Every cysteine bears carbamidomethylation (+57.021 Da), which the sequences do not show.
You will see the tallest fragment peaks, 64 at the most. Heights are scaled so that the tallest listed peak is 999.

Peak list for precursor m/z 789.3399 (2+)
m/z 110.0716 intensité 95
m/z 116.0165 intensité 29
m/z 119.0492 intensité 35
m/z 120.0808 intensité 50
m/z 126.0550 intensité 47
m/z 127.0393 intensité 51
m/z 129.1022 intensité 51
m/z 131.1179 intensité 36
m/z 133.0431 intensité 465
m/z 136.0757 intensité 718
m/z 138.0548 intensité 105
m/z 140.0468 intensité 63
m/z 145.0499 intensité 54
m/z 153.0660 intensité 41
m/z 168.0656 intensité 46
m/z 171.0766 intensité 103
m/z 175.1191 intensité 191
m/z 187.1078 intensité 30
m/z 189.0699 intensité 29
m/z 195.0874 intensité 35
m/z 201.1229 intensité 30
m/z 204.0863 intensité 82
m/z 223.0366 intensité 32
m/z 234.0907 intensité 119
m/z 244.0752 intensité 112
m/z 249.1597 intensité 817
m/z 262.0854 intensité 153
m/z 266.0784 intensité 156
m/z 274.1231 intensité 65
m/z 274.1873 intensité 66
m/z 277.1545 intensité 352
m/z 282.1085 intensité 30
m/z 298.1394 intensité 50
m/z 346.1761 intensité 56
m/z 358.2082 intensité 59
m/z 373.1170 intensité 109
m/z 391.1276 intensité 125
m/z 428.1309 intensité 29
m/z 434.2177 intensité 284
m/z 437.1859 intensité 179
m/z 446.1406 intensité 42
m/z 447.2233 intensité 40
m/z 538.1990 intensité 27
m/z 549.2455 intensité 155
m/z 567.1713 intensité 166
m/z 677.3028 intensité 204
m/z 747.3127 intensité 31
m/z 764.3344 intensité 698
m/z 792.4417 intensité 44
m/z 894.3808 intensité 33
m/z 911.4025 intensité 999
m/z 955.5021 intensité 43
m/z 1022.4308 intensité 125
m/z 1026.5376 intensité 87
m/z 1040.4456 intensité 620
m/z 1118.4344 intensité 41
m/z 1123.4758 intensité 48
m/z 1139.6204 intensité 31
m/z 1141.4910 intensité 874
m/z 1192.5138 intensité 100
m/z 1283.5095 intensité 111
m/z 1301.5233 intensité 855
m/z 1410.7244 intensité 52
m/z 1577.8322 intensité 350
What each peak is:
imm(F) 120.0808
imm(C(cam)) 133.0431
imm(Y) 136.0757
y1 175.1191
internal-CT-28 234.0907
internal-CT-18 244.0752
a2 249.1597
internal-CT 262.0854
internal-LC 274.1231
y2 274.1873
b2 277.1545
internal-CTE-18 373.1170
internal-CTE 391.1276
y3 434.2177
b3 437.1859
internal-CTEF 538.1990
y4 549.2455
y5 677.3028
y6-17 747.3127
y6 764.3344
y7-17 894.3808
y7 911.4025
y8-18 1022.4308
y8 1040.4456
y9-18 1123.4758
y9 1141.4910
y10-18 1283.5095
y10 1301.5233
Peptide call: YLCTEFSQDCVR
Reliability: very strong, 99%
Runners-up: none found
Formula: C66H100N18O23S2
Calculated monoisotopic mass: 1576.6650 Da
Matched intensity: 78%
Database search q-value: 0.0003
Order not shown by the fragments: Y1-L2

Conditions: Organism(s): Nematostella vectensis. Proteins were digested with trypsin. The mass spectrometer was Q Exactive. Fragment m/z values are singly charged equivalents where a charge could be assigned, and as recorded otherwise.